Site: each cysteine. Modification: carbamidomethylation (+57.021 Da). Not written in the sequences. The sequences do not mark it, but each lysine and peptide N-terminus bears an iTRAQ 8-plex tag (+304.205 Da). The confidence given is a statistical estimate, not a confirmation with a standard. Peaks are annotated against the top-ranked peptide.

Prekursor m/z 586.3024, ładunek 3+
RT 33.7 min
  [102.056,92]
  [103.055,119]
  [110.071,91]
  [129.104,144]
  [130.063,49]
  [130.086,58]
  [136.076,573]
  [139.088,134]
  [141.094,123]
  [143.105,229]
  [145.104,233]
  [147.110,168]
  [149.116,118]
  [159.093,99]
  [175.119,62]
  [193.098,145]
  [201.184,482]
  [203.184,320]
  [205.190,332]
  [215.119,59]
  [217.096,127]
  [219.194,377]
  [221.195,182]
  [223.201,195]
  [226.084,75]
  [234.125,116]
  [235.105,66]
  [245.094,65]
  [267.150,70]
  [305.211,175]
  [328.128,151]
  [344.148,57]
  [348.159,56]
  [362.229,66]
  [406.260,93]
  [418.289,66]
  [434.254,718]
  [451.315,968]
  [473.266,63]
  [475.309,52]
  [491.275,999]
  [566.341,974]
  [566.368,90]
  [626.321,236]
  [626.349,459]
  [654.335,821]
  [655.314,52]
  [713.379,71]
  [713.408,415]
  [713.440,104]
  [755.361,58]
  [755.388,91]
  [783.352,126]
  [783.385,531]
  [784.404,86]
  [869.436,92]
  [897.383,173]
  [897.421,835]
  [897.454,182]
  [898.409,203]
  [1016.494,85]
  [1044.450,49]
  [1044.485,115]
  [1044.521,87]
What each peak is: 451.32 is y1 +K, 566.34 is y2 +D, 713.41 is y3 +F, 434.25 is b1 +E, 491.28 is b2 +G, 654.34 is b3 +Y, 783.39 is b4 +E, 897.42 is b5 +N, 1044.49 is b6 +F, 473.27 is b2-H2O, 406.26 is a1, 626.35 is a3, 755.39 is a4, 1016.49 is a6, 102.06 is Imm-E, 136.08 is Imm-Y, 305.21 is intact tag
Sequences that fit:
1. EGYENFFDK: 99%
Molecular formula: C67[13C]14H117N17[15N]2O24; Precursor error: -4.3 ppm; Bond coverage: 8 of 8; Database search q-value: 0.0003; Protein match: 5'-nucleotidase (NT5C3A, A0ABI7WGX9); Location: 178-186; Protein's organism: Felis catus; Observed mass: 1755.885 Da; Residues whose order the peaks leave open: none

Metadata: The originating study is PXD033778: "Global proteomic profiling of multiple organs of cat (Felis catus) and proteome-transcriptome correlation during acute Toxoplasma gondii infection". Sample from Felis catus. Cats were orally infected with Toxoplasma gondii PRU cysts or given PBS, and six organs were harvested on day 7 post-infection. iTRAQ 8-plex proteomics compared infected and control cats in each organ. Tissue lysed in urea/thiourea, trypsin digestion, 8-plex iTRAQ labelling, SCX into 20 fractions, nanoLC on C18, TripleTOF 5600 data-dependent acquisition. The sample: time: 7 days post-infection. Protease for the digest: trypsin. Instrument used: TripleTOF 5600.